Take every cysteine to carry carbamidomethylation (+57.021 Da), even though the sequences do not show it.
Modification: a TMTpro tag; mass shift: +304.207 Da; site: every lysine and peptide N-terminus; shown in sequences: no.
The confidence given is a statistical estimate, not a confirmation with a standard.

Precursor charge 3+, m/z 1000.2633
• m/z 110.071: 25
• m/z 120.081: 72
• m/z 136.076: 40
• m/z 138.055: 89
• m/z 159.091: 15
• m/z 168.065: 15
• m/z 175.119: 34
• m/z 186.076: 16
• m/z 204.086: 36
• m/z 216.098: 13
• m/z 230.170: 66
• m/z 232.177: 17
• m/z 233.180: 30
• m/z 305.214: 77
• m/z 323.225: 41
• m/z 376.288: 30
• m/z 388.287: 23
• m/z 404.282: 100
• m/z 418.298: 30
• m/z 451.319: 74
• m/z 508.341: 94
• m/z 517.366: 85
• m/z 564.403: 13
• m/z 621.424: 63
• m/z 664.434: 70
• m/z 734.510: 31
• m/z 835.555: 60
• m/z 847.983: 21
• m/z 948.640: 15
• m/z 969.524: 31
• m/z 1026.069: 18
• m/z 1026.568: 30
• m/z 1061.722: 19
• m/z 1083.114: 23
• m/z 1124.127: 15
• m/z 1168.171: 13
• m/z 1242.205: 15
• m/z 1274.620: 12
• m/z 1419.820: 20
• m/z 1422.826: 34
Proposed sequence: VIFPAAEDKDQDLITIIGK 0.90
Modifications: only the fixed ones
Elemental formula: C119[13C]21H231N25[15N]6O39
Precursor error: +3.6 ppm
Explained intensity: 60%
Bond coverage: 11 of 18
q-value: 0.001
From protein: Vigilin (HDLBP, Q00341)
Residues: 761-779
Organism: Homo sapiens
Measured neutral mass: 2997.768 Da
Order not fixed by the main ion series: P4-D10, Q11-D12
Peak labels: {"404.282": "b1+", "508.341": "y2+", "517.366": "b2+", "305.214": "intact tag", "451.319": "y1+", "120.081": "immonium F", "664.434": "b3+", "621.424": "y3+", "835.555": "y5+", "969.524": "b12++", "734.510": "y4+", "1026.568": "b13++ M+1", "376.288": "a1+", "847.983": "b10++", "1061.722": "y7+", "1026.069": "b13++", "1124.127": "b15-H2O++", "948.640": "y6+", "1168.171": "y16++"}

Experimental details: Species sampled: Homo sapiens. Digestion enzyme: trypsin. How were the spectra acquired? On Orbitrap Exploris 480, using HCD.